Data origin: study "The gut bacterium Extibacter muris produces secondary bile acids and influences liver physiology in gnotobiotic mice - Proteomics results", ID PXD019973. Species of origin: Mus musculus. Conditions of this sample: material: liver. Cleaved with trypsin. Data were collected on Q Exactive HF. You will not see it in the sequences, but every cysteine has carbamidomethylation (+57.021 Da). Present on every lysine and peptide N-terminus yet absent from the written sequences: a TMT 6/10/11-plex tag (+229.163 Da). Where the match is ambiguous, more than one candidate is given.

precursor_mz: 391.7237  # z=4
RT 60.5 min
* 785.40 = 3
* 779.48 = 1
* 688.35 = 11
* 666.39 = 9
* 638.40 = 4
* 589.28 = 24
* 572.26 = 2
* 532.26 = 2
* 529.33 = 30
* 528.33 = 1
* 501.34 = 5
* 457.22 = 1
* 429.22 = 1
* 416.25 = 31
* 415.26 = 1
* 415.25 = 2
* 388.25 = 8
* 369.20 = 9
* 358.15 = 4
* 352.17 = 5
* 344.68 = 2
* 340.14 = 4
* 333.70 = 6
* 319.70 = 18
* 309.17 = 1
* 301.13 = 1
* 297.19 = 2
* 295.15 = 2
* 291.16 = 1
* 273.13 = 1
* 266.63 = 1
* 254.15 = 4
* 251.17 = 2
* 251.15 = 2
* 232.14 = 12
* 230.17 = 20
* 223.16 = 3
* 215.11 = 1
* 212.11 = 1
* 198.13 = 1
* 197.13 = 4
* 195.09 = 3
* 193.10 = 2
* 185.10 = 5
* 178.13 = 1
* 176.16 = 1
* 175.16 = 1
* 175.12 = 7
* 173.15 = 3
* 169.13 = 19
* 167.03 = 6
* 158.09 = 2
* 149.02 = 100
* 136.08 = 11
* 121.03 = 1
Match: WLHLPVGYHGR, secure, 99%
Modifications: only the fixed ones | Formula: C72[13C]4H111N20[15N]O15 | Precursor mass error: -1.0 ppm | Bonds covered: 10 of 10 | Organism: Mus musculus | Observed mass: 1562.866 Da | Cleavage: one end was not made by the enzyme | Stretches of unproven order: none
Fragment matches:
* 785.40 = 3 (y7)
* 779.48 = 1 (b4)
* 688.35 = 11 (y6)
* 666.39 = 9 (b3)
* 638.40 = 4 (a3)
* 589.28 = 24 (y5)
* 572.26 = 2 (y5-NH3)
* 532.26 = 2 (y4)
* 529.33 = 30 (b2)
* 528.33 = 1 (none)
* 501.34 = 5 (a2)
* 457.22 = 1 (internal VGYH)
* 429.22 = 1 (none)
* 416.25 = 31 (b1)
* 415.26 = 1 (none)
* 415.25 = 2 (none)
* 388.25 = 8 (a1)
* 369.20 = 9 (y3)
* 358.15 = 4 (internal GYH)
* 352.17 = 5 (y3-NH3)
* 344.68 = 2 (y6^2+)
* 340.14 = 4 (none)
* 333.70 = 6 (b3^2+)
* 319.70 = 18 (none)
* 309.17 = 1 (none)
* 301.13 = 1 (internal YH)
* 297.19 = 2 (none)
* 295.15 = 2 (y5^2+)
* 291.16 = 1 (none)
* 273.13 = 1 (internal YH-CO)
* 266.63 = 1 (y4^2+)
* 254.15 = 4 (internal PVG)
* 251.17 = 2 (none)
* 251.15 = 2 (internal LH)
* 232.14 = 12 (y2)
* 230.17 = 20 (cleaved tag)
* 223.16 = 3 (internal LH-CO)
* 215.11 = 1 (y2-NH3)
* 212.11 = 1 (none)
* 198.13 = 1 (none)
* 197.13 = 4 (internal PV)
* 195.09 = 3 (internal HG)
* 193.10 = 2 (none)
* 185.10 = 5 (y3^2+)
* 178.13 = 1 (none)
* 176.16 = 1 (none)
* 175.16 = 1 (none)
* 175.12 = 7 (y1)
* 173.15 = 3 (none)
* 169.13 = 19 (internal PV-CO)
* 167.03 = 6 (none)
* 158.09 = 2 (y1-NH3)
* 149.02 = 100 (none)
* 136.08 = 11 (immonium Y)
* 121.03 = 1 (none)